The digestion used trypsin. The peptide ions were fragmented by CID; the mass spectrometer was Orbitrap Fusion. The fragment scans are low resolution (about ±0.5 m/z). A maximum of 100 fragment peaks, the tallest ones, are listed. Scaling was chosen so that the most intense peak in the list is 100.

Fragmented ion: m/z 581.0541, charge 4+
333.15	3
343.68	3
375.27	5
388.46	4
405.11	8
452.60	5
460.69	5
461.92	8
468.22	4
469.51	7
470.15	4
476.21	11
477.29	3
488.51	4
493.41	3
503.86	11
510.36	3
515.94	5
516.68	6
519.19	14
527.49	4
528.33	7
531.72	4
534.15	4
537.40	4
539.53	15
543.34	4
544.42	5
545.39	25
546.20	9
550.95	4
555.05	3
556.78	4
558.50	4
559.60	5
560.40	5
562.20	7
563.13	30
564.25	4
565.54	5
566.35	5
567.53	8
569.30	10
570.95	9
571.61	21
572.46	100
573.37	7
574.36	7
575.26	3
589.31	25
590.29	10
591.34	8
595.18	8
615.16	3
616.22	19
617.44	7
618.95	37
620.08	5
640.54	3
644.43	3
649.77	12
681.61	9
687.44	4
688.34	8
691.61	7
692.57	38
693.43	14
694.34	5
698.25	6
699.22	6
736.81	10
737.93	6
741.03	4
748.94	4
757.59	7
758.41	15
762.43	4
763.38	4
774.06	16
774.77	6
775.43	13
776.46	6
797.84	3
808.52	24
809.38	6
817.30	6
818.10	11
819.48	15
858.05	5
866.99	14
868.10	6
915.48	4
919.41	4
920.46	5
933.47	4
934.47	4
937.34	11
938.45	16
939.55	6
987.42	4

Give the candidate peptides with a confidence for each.
  RIDQSNSHANIFYSVLTIDK	0.99

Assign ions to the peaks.
- y4, 476.21
- y4+i, 477.29
- b14³⁺, 545.39
- y5, 589.31
- y5+i, 590.29
- b16³⁺, 616.22
- b11²⁺, 618.95
- y6, 688.34
- y12²⁺ or b12²⁺, 692.57
- y7-NH3, 758.41
- b13²⁺, 774.06
- y7, 775.43
- y7+i, 776.46
- b14-H2O²⁺, 808.52
- b15²⁺, 866.99
- y8 or b8, 938.45

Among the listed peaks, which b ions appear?
b11, b13, b14, b15 and b16.

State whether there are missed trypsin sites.
Yes; the enzyme missed 1, after R1.

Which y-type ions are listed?
y4, y5, y6 and y7.